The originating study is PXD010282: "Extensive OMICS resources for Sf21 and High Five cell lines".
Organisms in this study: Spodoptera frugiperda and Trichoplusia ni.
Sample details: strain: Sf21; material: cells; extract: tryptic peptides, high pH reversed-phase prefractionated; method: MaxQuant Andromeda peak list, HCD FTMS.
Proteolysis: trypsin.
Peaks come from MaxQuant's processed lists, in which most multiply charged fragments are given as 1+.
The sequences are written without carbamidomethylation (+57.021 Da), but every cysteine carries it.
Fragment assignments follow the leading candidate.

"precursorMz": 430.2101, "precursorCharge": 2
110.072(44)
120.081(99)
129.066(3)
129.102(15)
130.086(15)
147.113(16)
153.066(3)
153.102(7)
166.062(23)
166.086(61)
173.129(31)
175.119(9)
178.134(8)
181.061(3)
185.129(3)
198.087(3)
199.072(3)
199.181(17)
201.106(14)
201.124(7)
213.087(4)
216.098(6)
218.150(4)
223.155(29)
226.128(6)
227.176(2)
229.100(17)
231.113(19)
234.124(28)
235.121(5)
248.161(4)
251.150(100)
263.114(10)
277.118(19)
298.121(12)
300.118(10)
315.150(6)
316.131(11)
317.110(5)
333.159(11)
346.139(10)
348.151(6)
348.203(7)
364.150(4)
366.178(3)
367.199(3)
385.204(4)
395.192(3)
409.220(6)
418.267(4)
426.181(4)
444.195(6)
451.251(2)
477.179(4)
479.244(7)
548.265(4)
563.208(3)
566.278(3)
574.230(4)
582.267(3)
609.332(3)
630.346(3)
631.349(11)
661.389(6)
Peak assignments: y1 at 166.086, b2 at 251.150, b3 at 348.203, b4 at 479.244, b5 at 566.278, y2-NH3 at 277.118, y3-NH3 at 364.150, b5-H2O at 548.265, a2 at 223.155, a4 at 451.251, internal SQ-H2O at 198.087, internal PM-CO at 201.106, internal SQ at 216.098, internal PM at 229.100, internal HP at 235.121, internal PMS-H2O at 298.121, internal PMS at 316.131, imm(H) at 110.072, imm(F) at 120.081
What it could be: {"LHPMSQF": "95%"}
Modified residues: none
Molecular formula: C39H58N10O10S
Calculated monoisotopic mass: 858.4058 Da
Precursor error: -0.2 ppm
Share of listed intensity explained: 56%
Bond coverage: 5 of 6
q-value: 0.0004
Neutral mass: 858.406 Da